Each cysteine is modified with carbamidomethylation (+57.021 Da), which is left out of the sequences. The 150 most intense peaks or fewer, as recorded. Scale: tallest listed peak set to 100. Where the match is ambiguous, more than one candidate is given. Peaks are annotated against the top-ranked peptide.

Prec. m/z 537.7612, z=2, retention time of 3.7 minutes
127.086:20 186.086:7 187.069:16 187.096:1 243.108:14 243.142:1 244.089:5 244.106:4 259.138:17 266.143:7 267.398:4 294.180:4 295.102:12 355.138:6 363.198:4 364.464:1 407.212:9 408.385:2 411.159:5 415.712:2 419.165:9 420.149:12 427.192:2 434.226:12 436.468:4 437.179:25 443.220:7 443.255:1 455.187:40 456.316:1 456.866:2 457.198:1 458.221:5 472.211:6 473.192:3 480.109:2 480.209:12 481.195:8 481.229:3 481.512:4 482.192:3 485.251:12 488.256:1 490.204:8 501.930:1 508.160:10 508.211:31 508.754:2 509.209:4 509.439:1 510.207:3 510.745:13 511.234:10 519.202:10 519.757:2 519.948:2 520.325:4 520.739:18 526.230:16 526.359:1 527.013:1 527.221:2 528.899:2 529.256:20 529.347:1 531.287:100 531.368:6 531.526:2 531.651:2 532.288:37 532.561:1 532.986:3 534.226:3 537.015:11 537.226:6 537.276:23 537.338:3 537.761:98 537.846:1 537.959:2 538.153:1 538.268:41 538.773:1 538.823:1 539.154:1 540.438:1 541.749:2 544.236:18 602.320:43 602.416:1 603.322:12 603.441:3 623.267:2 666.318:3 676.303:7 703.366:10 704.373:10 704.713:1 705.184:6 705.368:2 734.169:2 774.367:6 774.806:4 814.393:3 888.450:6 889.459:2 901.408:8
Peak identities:
186.086: internal GQ
187.069: b2
243.108: internal GGQ
244.089: b3
259.138: y2-NH3
266.143: y5++
363.198: y3
407.212: y8-H2O++
434.226: y4
455.187: b5-H2O
473.192: b5
526.230: b6-H2O
529.256: precursor-NH3++
531.287: y5
537.761: precursor++
544.236: b6
602.320: y6
603.322: y6 isotope
623.267: b7-H2O
703.366: y7
814.393: y8-NH3
888.450: y9
889.459: y9 isotope
Top hit: EGGQTAPASTR (0.99)
Mods: none; Elemental formula: C42H71N15O18; Monoisotopic mass: 1073.5102 Da; Mass error: -2.1 ppm; Intensity explained: 48%; Bonds covered: 7 of 10; Measured neutral mass: 1073.508 Da; Order not fixed by the main ion series: E1-G2, S9-R11

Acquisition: The biological material was derived from Homo sapiens. The sample: strain: HepaRG; material: differentiated HepaRG cells. Cleavage enzyme: trypsin. Instrument of acquisition: 6550 iFunnel Q-TOF LC/MS.